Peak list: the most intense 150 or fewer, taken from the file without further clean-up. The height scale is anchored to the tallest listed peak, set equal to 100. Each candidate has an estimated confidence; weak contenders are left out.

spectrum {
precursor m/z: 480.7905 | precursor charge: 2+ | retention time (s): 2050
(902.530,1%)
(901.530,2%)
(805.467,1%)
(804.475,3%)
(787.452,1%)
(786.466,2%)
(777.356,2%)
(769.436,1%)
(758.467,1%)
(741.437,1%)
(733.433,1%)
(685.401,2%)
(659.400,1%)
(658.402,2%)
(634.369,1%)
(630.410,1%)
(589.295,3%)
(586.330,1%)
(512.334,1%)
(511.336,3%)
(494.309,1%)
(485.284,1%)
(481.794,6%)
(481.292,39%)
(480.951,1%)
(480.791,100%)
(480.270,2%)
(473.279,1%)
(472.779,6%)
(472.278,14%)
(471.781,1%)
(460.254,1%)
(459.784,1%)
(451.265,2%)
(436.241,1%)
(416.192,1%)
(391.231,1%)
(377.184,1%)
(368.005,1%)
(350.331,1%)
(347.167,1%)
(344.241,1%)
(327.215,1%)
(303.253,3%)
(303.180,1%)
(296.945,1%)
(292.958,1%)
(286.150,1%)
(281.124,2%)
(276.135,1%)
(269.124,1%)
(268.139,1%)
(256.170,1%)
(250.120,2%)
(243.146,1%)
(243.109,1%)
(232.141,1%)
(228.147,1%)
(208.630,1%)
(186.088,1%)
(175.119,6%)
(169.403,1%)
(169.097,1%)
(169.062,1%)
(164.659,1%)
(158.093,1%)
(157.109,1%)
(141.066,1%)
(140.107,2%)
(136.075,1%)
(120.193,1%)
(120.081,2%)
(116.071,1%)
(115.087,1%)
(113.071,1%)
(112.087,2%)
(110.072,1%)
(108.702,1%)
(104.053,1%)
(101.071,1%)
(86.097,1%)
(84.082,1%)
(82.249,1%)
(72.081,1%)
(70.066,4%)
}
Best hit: RAVK[Propionyl]FQR 90%
Modified residues: propionylation on K4
Formula: C43H73N15O10
Calculated monoisotopic mass: 959.5665 Da
Mass error: -0.0 ppm
Share of listed intensity explained: 80%
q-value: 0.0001
Protein's organism: Homo sapiens
Observed mass: 959.566 Da
Order not shown by the fragments: none
Fragment matches: immonium V at 72.081 | immonium Q at 101.071 | immonium R-NH3 at 112.087 | immonium F at 120.081 | y_1-H2O at 157.109 | y_1-NH3 at 158.093 | y_1 at 175.119 | b_2 at 228.147 | b_4++ at 256.170 | FQ internal at 276.135 | y_2-NH3 at 286.150 | y_2 at 303.180 | b_3 at 327.215 | K[Propionyl]FQ internal at 460.254 | parent-H2O++ at 471.781 | parent-NH3++ at 472.278 | parent-NH3++ 13C at 472.779 | parent-NH3++ 13C2 at 473.279 | parent++ at 480.791 | parent++ 13C at 481.292 | parent++ 13C2 at 481.794 | b_4-NH3 at 494.309 | b_4 at 511.336 | a_5 at 630.410 | y_4 at 634.369 | b_5 at 658.402 | b_5 13C at 659.400 | y_5 at 733.433 | a_6 at 758.467 | b_6-NH3 at 769.436 | b_6 at 786.466 | y_6-NH3 at 787.452 | y_6 at 804.475

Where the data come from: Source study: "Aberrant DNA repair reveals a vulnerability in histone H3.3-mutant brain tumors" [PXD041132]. The sample derives from Homo sapiens. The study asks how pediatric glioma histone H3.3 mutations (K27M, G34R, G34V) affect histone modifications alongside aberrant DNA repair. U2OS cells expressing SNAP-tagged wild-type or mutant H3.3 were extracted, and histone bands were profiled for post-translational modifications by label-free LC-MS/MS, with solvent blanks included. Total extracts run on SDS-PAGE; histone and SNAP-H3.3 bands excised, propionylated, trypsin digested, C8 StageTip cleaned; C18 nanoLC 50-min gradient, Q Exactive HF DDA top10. Experimental condition: strain: U2OS; material: cells (histone gel bands from total extract). Digestion protease: trypsin. Recorded with HCD fragmentation (instrument: Q Exactive HF).